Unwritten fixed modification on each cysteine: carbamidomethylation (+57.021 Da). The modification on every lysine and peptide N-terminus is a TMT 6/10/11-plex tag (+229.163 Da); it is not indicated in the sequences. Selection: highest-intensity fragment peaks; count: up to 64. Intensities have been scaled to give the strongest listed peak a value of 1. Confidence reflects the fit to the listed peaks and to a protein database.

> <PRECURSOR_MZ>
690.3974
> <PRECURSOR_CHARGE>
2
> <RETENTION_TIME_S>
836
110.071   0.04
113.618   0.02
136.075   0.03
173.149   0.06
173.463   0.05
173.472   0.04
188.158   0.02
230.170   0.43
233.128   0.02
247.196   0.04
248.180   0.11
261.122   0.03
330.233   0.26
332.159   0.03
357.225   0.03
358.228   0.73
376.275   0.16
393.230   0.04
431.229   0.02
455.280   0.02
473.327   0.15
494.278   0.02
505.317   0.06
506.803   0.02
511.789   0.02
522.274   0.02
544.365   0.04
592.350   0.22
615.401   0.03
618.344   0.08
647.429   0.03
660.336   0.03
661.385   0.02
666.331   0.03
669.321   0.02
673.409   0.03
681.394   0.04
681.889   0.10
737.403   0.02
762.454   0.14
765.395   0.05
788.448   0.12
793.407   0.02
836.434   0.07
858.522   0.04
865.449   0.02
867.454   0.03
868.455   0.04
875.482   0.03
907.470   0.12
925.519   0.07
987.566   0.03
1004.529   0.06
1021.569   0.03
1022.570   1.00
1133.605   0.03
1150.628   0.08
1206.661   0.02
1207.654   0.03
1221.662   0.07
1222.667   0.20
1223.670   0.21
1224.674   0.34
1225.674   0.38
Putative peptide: YESGVAAPK (probable, 95%)
Modified residues: only the fixed ones
Calculated monoisotopic mass: 1378.7862 Da
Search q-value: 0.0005
Protein match: Nucleoporin POM33 (POM33, G0S6T0)
Organism: Chaetomium thermophilum
Fragment annotation: 136.08 -> imm(Y), 230.17 -> whole tag, 376.28 -> y1, 393.23 -> b1, 473.33 -> y2, 522.27 -> b2, 544.37 -> y3, 615.40 -> y4, 666.33 -> b4, 681.39 -> p-H2O++, 681.89 -> p-NH3++, 737.40 -> a5, 765.40 -> b5, 836.43 -> b6, 858.52 -> y7, 907.47 -> b7, 987.57 -> y8, 1004.53 -> b8
Likely also present: QPYAVSEK, 2+, precursor 690.40. Ions: 455.28 -> b2, 505.32 -> y2, 592.35 -> y3, 618.34 -> b3, 762.45 -> y5, 788.45 -> b5, 875.48 -> b6, 925.52 -> y6, 1022.57 -> y7

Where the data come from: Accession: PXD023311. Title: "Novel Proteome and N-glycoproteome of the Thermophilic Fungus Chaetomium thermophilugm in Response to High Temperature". Source species: Thermochaetoides thermophila. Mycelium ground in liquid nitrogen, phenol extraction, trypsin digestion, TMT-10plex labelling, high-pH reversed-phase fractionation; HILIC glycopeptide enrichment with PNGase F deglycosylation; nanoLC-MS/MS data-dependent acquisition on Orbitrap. Recorded for this sample: strain: CGMCC 3.17990; material: mycelium; medium: CCM medium; time: 3 days growth; temperature: 30, 50 and 55 °C mixed in one TMT set; fraction: 16. Proteins were proteolysed with trypsin. Fragmentation by HCD; spectra measured on Q Exactive Plus.